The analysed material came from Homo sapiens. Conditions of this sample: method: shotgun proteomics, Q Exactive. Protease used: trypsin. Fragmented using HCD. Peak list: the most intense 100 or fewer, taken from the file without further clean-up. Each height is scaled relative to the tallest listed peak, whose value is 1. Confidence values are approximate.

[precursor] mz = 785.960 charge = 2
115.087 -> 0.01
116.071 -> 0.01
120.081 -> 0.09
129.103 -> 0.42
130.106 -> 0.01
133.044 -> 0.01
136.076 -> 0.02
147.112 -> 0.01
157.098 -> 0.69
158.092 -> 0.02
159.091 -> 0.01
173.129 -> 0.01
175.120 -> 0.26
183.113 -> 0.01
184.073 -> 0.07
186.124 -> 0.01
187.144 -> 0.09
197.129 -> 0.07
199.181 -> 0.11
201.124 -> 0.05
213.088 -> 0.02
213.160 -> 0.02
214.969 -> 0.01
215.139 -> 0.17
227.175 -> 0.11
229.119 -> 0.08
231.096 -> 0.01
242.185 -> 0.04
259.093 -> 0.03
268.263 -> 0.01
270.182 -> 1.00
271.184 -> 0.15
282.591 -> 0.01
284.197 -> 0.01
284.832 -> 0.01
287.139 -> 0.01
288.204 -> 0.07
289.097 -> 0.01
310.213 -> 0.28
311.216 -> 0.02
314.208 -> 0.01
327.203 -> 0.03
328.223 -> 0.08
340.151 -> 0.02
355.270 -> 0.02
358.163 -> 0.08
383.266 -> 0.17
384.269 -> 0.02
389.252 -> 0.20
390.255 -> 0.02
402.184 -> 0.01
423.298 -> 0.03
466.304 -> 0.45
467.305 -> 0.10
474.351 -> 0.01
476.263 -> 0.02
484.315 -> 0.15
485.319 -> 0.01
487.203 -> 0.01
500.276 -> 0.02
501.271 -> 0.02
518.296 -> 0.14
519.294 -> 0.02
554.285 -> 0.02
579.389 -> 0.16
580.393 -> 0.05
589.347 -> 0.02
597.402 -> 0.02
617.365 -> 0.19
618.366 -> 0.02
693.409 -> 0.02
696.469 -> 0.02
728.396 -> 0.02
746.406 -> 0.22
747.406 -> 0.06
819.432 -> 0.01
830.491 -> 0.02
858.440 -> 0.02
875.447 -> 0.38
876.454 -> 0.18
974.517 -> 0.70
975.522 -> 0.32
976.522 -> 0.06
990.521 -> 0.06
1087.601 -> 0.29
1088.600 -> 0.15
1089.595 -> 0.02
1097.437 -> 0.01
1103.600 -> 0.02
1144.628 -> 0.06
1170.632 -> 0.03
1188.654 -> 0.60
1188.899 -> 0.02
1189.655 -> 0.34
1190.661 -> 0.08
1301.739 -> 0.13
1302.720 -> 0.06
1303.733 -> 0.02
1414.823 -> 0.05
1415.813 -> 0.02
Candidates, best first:
- [Carbamyl]-ILITIVEEVETLR 0.99
Chemical formula: C70H123N17O23
Calculated mass: 1569.8978 Da
Cleavages seen: 12 of 12
From protein: Plectin (PLEC, Q15149)
Species: Homo sapiens
Order taken from the database: none
Matched peaks:
129.103  a1
130.106  a1 isotope
157.098  b1
158.092  y1-NH3
175.120  y1
187.144  int(IT-CO)
197.129  int(IT-H2O)
199.181  int(LI-CO)
201.124  int(VE-CO)
213.088  int(ET-H2O)
213.160  int(IV)
215.139  int(IT)
227.175  int(LI)
229.119  int(VE)
231.096  int(ET)
242.185  a2
259.093  int(EE)
270.182  b2
271.184  b2 isotope
288.204  y2
310.213  int(LIT-H2O)
311.216  int(LIT-H2O) isotope
314.208  int(TIV)
328.223  int(LIT)
340.151  int(VEE-H2O)
355.270  a3
358.163  int(VEE)
383.266  b3
384.269  b3 isotope
389.252  y3
390.255  y3 isotope
466.304  b4-H2O
467.305  b4-H2O isotope
484.315  b4
485.319  b4 isotope
487.203  int(EEVE)
501.271  y4-NH3
518.296  y4
579.389  b5-H2O
580.393  b5-H2O isotope
597.402  b5
617.365  y5
618.366  y5 isotope
696.469  b6
728.396  y6-H2O
746.406  y6
747.406  y6 isotope
875.447  y7
876.454  y7 isotope
974.517  y8
975.522  y8 isotope
976.522  y8 2nd isotope
1087.601  y9
1088.600  y9 isotope
1089.595  y9 2nd isotope
1170.632  y10-H2O
1188.654  y10
1189.655  y10 isotope
1190.661  y10 2nd isotope
1301.739  y11
1414.823  y12